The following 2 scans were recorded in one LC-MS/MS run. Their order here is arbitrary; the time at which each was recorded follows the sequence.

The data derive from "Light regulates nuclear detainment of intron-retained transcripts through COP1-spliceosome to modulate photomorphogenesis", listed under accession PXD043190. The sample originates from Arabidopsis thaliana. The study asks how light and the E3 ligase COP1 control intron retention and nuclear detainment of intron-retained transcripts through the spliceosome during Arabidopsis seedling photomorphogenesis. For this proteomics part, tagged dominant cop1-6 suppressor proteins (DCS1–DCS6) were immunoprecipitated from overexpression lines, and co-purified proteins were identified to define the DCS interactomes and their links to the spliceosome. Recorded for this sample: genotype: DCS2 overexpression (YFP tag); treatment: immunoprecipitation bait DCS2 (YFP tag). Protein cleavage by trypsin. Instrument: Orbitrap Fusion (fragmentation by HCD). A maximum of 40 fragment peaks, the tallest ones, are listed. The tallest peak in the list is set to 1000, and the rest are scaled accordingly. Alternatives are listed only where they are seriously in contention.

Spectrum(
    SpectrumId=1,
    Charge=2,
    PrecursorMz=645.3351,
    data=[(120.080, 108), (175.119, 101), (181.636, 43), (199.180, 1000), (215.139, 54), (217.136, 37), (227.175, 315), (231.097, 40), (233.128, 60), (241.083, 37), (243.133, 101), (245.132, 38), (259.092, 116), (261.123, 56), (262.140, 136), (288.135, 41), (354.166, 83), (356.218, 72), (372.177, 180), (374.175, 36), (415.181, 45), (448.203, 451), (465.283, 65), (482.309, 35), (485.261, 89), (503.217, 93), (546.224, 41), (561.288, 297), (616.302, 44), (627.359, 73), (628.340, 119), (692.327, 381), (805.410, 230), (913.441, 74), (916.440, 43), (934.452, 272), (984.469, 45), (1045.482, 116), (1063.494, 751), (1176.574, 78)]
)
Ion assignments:
mz,ion
199.180,a2
215.139,int IE-CO
217.136,int IM-CO
227.175,b2
231.097,int EE-CO
241.083,int EE-H2O
243.133,int IE
245.132,int IM
259.092,int EE
262.140,y2
354.166,int IEE-H2O
356.218,b3
372.177,int IEE
374.175,int EIM
415.181,int IGED
448.203,y4
485.261,b4
503.217,int EEIM
561.288,y5
692.327,y6
805.410,y7
916.440,y8-H2O
934.452,y8
1045.482,y9-H2O
1063.494,y9
1176.574,y10
Peptide call: LIEEIMIGEDK (prob. 0.99)
Eluted at 79.5 min

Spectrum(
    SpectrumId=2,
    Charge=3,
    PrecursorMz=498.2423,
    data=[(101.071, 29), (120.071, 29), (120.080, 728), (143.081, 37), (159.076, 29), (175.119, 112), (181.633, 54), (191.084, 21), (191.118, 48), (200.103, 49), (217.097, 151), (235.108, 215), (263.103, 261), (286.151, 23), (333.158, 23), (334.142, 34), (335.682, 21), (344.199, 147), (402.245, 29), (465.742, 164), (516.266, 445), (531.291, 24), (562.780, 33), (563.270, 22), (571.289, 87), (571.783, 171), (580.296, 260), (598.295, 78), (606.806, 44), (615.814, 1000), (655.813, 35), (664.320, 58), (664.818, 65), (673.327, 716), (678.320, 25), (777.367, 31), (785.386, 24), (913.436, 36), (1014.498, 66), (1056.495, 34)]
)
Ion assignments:
mz,ion
101.071,imm Q
120.080,imm F
159.076,int TG
175.119,y1
200.103,int AQ
235.108,a2
263.103,b2
286.151,y2-NH3
334.142,b3
335.682,y5-NH3 2+
344.199,y5 2+
402.245,y3
465.742,y8 2+
516.266,y9 2+
531.291,y4
571.289,y10-H2O 2+
571.783,y10-NH3 2+
580.296,y10 2+
606.806,y11-H2O 2+
615.814,y11 2+
664.320,y12-H2O 2+
664.818,y12-NH3 2+
673.327,y12 2+
785.386,y6-NH3
1014.498,y9-NH3
Peptide call: FDAQTGADREVQR (prob. 0.99)
Eluted at 26.1 min